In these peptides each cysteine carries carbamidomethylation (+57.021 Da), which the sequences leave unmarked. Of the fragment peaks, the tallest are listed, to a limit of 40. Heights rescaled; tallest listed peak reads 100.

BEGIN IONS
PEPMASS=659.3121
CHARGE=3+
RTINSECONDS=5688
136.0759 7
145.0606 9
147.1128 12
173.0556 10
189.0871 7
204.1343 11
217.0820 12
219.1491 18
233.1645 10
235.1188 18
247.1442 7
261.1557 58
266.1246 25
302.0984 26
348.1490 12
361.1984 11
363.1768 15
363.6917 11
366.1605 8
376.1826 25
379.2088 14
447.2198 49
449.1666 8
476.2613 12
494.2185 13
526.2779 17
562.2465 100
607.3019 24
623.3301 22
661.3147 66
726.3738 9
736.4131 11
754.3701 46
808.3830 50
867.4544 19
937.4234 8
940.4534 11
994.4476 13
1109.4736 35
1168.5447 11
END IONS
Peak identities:
y1 +K: 147.1128
y2 +G: 204.1343
y3 +G: 261.1557
y4 +D: 376.1826
y5 +A: 447.2198
y6 +D: 562.2465
y7 +V: 661.3147
y8 +F: 808.3830
y9 +E: 937.4234
y10 +G: 994.4476
y11 +N[Deamidated]: 1109.4736
b3 +MPH: 366.1605
b4 +Q: 494.2185
b5 +L: 607.3019
b6 +F: 754.3701
b7 +I: 867.4544
b10 +N[Deamidated]GE: 1168.5447
b3-H2O: 348.1490
a6: 726.3738
internal N[Deamidated]G-CO: 145.0606
internal N[Deamidated]G: 173.0556
internal FV-CO: 219.1491
internal PH: 235.1188
internal FV: 247.1442
internal HQ: 266.1246
internal N[Deamidated]GE: 302.0984
internal PHQ: 363.1768
internal HQL: 379.2088
internal N[Deamidated]GEF: 449.1666
internal PHQL: 476.2613
internal HQLF: 526.2779
internal PHQLF: 623.3301
internal PHQLFI: 736.4131
Plausible peptides:
1. MPHQLFIN[Deamidated]GEFVDADGGK - very high
PTMs: deamidation on N8; Molecular formula: C88H130N22O28S; Share of listed intensity explained: 92%; Source protein: formyltetrahydrofolate dehydrogenase (aldh1l1, A0A8C4HCS5); Location: 459-476; Taxon: Dicentrarchus labrax; Order taken from the database: M1-H3

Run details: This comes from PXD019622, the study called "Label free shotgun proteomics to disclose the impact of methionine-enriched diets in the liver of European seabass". Origin (species): Dicentrarchus labrax. Recorded for this sample: material: liver; time: 85 days of feeding. The proteins underwent trypsin digestion. Acquired on Q Exactive.